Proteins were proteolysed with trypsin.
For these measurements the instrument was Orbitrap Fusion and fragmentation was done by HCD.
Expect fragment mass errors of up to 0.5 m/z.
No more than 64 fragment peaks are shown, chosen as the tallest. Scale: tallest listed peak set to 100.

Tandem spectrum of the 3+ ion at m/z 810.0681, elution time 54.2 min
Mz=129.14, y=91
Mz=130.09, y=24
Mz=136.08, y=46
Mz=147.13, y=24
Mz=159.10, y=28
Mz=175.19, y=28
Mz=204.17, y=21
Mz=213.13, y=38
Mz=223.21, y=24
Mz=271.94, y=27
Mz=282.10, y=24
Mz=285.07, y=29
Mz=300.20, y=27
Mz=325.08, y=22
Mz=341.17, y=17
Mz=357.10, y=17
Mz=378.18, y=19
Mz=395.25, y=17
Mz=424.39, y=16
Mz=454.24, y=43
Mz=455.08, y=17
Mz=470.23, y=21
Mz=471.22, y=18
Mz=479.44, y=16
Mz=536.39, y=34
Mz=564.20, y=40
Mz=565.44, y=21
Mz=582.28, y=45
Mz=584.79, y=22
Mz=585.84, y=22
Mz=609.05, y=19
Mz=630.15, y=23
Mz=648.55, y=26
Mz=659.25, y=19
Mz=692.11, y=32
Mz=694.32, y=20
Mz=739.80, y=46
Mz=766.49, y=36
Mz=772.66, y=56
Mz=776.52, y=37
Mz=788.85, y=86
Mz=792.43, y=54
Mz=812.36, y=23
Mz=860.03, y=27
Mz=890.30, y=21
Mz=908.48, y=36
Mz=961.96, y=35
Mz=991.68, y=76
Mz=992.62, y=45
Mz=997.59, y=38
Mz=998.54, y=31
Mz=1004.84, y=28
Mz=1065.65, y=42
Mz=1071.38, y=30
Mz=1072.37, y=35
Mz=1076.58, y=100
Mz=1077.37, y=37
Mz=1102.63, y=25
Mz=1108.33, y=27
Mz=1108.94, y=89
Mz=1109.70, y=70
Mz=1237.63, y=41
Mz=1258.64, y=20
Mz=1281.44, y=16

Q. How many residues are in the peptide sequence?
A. Residues: 23.

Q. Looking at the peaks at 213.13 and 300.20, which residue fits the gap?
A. gap=87.07; residue=serine (S); residue mass=87.03

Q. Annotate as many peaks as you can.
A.
| m/z | ion |
|---|---|
| 129.14 | y1-18 |
| 136.08 | imm(Y) |
| 147.13 | y1 |
| 204.17 | y2 |
| 213.13 | b2 |
| 282.10 | b3-18 |
| 300.20 | b3 |
| 378.18 | y4 |
| 536.39 | y10^2 |
| 564.20 | y6 |
| 630.15 | b12^2 |
| 692.11 | y7 or b7 |
| 739.80 | y21^3 |
| 772.66 | y22^3 |
| 860.03 | b16-18^2 or y16-18^2 |
| 908.48 | y9 |
| 961.96 | b18^2 |
| 991.68 | y19^2 |
| 1071.38 | y10 |
| 1108.94 | y21^2 |
| 1258.64 | b12 |

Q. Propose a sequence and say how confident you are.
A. [Acetyl]-AVSM[Oxidation]ACARPLISVYSEKGESSGK (high)

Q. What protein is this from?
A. Large ribosomal subunit protein uL4A (rpl4-a, P08429), residues 2 to 24.

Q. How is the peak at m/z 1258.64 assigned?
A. m/z 1258.64 is assigned as b12, that is, the first 12 residues (AVSMACARPLIS), charge 1+.

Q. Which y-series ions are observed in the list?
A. y1, y2, y4, y6, y9, y10, y19, y21 and y22.

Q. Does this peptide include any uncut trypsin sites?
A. Total missed: 1 (after K17).